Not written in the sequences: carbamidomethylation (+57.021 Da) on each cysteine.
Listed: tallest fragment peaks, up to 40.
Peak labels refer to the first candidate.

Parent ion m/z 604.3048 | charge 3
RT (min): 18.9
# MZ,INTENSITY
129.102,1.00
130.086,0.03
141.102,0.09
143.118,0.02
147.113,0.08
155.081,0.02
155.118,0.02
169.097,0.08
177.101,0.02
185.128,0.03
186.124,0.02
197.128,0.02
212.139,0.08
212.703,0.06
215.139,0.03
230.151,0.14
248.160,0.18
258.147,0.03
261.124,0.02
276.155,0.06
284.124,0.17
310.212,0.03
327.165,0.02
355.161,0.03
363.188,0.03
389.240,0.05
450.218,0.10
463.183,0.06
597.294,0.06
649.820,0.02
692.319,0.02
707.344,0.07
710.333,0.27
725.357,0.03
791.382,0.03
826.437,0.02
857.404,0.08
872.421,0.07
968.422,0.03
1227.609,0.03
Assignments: 147.11 (y(1)), 248.16 (y(2)), 363.19 (y(3)), 450.22 (y(4)), 710.33 (y(6)), 857.40 (y(7)), 1227.61 (y(11)), 649.82 (y(12)^2), 707.34 (y(13)^2), 791.38 (y(15)^2), 230.15 (b(2)), 826.44 (b(9)), 129.10 (y(1)-18), 130.09 (y(1)-17), 692.32 (y(6)-18), 968.42 (y(8)-17), 212.14 (b(2)-18), 284.12 (int PAD), 355.16 (int PADA), 463.18 (int PYSD)
Call: TKPADAGGKQFPYSDTK
Confidence in the match: 0.99
Modifications: none
Chemical formula: C80H123N21O27
Mass error: +1.6 ppm
Bonds covered: 11 of 16
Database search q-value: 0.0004
Precursor neutral mass: 1809.893 Da

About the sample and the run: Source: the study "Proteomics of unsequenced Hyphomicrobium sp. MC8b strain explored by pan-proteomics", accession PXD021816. The sample was prepared from Hyphomicrobium sp. MC8b. Sample details: strain: MC8b; material: cells; medium: mineral minimal medium; time: exponential phase; genome: PRJEB40967. Digestion protease: trypsin. The instrument used was Q Exactive HF.